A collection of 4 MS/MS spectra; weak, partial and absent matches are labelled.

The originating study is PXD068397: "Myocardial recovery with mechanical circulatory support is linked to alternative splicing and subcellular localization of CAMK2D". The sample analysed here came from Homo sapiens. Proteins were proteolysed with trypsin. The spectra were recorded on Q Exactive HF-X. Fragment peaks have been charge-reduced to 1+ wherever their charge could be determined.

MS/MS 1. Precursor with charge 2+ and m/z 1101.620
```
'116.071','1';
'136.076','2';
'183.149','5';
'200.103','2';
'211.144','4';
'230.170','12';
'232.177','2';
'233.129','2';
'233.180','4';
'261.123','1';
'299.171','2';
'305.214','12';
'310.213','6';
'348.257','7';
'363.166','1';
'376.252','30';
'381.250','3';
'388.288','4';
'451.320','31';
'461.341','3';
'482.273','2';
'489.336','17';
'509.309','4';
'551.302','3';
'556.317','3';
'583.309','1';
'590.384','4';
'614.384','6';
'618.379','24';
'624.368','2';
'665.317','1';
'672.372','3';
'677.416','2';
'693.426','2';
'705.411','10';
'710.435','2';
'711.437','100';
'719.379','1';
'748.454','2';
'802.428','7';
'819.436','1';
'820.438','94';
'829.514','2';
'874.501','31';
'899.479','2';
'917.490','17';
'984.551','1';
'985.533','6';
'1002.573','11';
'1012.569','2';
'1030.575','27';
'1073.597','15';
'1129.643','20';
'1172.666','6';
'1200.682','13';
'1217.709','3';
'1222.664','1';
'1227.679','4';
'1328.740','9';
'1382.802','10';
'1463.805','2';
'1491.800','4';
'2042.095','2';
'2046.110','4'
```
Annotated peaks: y1 +K(tmtpro) 451.320, y2 +Y 614.384, y3 +P 711.437, y4 +Y 874.501, y6 +AQ 1073.597, y7 +V 1172.666, y9 +PI 1382.802, b1 +(tmtpro)-A 376.252, b2 +L 489.336, b3 +E 618.379, b4 +S 705.411, b5 +D 820.438, b6 +P 917.490, b7 +I 1030.575, b8 +V 1129.643, b9 +A 1200.682, b10 +Q 1328.740, b11 +Y 1491.800, y3-H2O 693.426, y5-NH3 985.533, b5-H2O 802.428, b6-H2O 899.479, b7-H2O 1012.569, a1 348.257, a2 461.341, a3 590.384, a4 677.416, a11 1463.805, int PI-CO 183.149, int AQ 200.103, int PI 211.144, int YP-CO 233.129, int YP 261.123, int VAQ 299.171, int PIV 310.213, int AQY 363.166, int PIVA 381.250, int PIVAQ 509.309, int PIVAQY 672.372, imm. Y 136.076, intact tag 305.214
Proposed sequence: (tmtpro)-ALESDPIVAQYPYK(tmtpro) [99%]
Molecular formula: C90[13C]14H162N18[15N]4O29
Share of listed intensity explained: 89%
Bonds covered: 13 of 13
Residues the ladder does not order: none

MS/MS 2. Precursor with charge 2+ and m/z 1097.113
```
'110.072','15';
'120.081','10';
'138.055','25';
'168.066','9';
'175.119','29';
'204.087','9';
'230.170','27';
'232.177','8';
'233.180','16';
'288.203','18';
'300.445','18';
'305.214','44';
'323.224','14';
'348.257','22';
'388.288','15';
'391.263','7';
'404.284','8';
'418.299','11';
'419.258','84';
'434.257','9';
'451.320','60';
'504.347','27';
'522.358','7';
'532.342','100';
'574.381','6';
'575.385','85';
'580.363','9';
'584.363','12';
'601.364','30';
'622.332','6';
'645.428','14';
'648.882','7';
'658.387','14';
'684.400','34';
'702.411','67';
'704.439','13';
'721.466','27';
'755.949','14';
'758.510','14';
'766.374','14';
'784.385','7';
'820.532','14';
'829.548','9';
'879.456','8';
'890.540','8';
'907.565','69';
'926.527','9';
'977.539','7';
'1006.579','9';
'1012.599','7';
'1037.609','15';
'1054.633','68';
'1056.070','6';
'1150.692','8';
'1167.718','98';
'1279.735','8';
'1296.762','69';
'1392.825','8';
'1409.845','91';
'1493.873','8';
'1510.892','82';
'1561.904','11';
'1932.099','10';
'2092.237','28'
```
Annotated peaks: y1 +K(tmtpro) 451.320, y3 +NR 721.466, y4 +V 820.532, y5 +S 907.565, y6 +F 1054.633, y7 +L 1167.718, y7^2 584.363, y8 +E 1296.762, y8^2 648.882, y9 +L 1409.845, y10 +T 1510.892, y10^2 755.949, b1 +(tmtpro)-N 419.258, b2 +L 532.342, b4 +C(triox)T 784.385, y3-NH3 704.439, y5-NH3 890.540, y6-NH3 1037.609, y7-NH3 1150.692, y8-NH3 1279.735, y9-NH3 1392.825, y10-NH3 1493.873, b4-H2O 766.374, b5-H2O 879.456, a1 391.263, a2 504.347, imm. F 120.081, intact tag 305.214
Proposed sequence: (tmtpro)-NLC(triox)TLELFSVNRK(tmtpro) [90%]
Molecular formula: C83[13C]14H163N21[15N]4O29S
Share of listed intensity explained: 61%
Bonds covered: 11 of 12
Residues the ladder does not order: N11-R12

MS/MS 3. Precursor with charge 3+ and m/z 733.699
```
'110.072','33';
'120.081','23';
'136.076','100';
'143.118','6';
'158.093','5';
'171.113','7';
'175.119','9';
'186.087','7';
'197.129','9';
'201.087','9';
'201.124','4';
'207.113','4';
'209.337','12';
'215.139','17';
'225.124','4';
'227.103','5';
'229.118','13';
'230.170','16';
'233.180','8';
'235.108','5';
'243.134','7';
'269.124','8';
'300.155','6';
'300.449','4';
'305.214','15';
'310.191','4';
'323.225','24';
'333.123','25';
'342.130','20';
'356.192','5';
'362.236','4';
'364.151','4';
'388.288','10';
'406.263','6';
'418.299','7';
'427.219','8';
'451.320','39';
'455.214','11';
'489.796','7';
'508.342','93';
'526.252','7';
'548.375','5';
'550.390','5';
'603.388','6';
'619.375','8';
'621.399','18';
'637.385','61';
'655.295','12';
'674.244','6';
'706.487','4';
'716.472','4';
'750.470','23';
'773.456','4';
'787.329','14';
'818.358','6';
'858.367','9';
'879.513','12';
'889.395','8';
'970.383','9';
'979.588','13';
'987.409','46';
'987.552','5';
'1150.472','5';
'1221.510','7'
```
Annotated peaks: y1 +K(tmtpro) 451.320, y2 +G 508.342, y3 +E 637.385, y4 +I 750.470, y5 +E 879.513, y6^2 +V 489.796, b2 +NA 186.087, b3 +M(ox) 333.123, b6 +PED 674.244, b7 +I 787.329, b8 +A 858.367, b9 +E 987.409, b10 +Y 1150.472, b11 +A 1221.510, y3-H2O 619.375, y3-H2O^2 310.191, b3-CH4SO 269.124, b9-NH3 970.383, a2 158.093, int AV-CO 143.118, int AV 171.113, int AE 201.087, int DI-CO 201.124, int YA-CO 207.113, int EI-CO 215.139, int EI-H2O 225.124, int PE 227.103, int DI 229.118, int YA 235.108, int EI 243.134, int DIA 300.155, int PED 342.130, int AEY 364.151, int PEDI 455.214, int PEDIA 526.252, int PEDIAE 655.295, imm. Y 136.076, intact tag 305.214
Proposed sequence: NAM(ox)PEDIAEYAVEIEGK(tmtpro) [98%]
Molecular formula: C89[13C]7H152N20[15N]2O34S
Share of listed intensity explained: 72%
Bonds covered: 13 of 16
Residues the ladder does not order: N1-A2, P4-D6

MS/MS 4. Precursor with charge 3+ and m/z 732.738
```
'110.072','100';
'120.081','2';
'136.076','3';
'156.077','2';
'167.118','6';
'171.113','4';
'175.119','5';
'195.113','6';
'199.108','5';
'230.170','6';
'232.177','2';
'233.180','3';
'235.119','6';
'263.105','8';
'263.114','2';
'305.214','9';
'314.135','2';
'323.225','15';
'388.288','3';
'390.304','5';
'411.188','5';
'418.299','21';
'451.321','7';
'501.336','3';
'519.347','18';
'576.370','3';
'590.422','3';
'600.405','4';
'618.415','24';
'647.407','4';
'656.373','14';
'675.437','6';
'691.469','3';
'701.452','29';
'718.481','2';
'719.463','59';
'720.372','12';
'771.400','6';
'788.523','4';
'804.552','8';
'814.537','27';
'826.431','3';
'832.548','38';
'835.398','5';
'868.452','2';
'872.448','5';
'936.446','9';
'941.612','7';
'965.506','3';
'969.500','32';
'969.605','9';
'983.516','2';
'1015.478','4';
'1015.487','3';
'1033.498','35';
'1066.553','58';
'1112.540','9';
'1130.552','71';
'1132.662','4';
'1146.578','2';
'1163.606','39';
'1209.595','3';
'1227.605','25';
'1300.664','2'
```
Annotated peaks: y2 +P(ox)M 263.105, y6 720.372, y7 +D 835.398, y8 +T 936.446, y9 +P 1033.498, y10 +P 1130.552, y11 +P 1227.605, b1 +(tmtpro)-L 418.299, b2 +T 519.347, b3 +V 618.415, b4 +T 719.463, b5 +L 832.548, b6 +H 969.605, y9-H2O 1015.487, y10-H2O 1112.540, y11-H2O 1209.595, b2-H2O 501.336, b3-H2O 600.405, b4-H2O 701.452, b5-H2O 814.537, a1 390.304, a3 590.422, a4 691.469, a5 804.552, a6 941.612, int PP-CO 167.118, int PT-CO 171.113, int PP 195.113, int PT 199.108, int HP 235.119, int PTD 314.135, int PPTD 411.188, imm. H 110.072, intact tag 305.214
Proposed sequence: (tmtpro)-LTVTLHPPPTDSTLRP(ox)M [60%]; else (tmtpro)-LTVTLHPPPTDSTLRPM(ox) [35%]